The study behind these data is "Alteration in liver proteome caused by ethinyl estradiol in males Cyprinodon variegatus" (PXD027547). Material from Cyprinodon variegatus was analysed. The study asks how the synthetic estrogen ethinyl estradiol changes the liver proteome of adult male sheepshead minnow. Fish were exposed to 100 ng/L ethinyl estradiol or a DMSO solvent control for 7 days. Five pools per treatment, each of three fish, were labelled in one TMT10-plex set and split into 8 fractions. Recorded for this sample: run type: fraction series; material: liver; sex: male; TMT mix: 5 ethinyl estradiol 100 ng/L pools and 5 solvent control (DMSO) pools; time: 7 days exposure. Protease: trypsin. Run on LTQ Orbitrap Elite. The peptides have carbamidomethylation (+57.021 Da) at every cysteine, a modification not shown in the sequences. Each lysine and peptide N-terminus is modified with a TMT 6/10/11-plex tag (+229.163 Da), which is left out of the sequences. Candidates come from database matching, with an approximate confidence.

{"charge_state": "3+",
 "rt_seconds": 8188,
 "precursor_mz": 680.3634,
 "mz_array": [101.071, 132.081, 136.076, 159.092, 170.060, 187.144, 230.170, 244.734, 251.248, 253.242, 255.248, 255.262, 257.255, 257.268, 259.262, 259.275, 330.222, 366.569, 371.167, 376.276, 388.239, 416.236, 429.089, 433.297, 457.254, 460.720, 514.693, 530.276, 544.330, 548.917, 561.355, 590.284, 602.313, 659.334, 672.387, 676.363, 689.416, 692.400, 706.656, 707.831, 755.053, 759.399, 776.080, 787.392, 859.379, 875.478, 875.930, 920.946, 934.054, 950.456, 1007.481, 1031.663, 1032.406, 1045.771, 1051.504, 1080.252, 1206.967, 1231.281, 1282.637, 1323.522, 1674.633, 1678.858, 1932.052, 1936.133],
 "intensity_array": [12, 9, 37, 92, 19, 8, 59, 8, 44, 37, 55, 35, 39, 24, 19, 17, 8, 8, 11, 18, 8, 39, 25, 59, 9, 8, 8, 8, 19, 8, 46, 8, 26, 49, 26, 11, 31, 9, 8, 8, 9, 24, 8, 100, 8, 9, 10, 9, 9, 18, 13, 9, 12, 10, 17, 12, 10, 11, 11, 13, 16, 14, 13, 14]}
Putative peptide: GEWGQYTLWQQGK
ID confidence: high
PTMs: only the fixed ones
Calculated mass: 2038.0678 Da
Matched intensity: 50%
Cleavages seen: 10 of 12
Protein: Un-named hu7910 (A0A3Q2CVJ3)
Position in protein: 354-366
Organism: Cyprinodon variegatus
Order not shown by the fragments: G1-E2, L8-W9
Identified fragments:
ion	m/z
imm Q	101.071
imm Y	136.076
imm W	159.092
tag ion	230.170
y(1)	376.276
a(2)	388.239
b(2)	416.236
y(2)	433.297
y(3)-17	544.330
y(3)	561.355
b(3)	602.313
b(4)	659.334
y(4)-17	672.387
y(4)	689.416
a(5)	759.399
b(5)	787.392
b(6)	950.456
b(7)	1051.504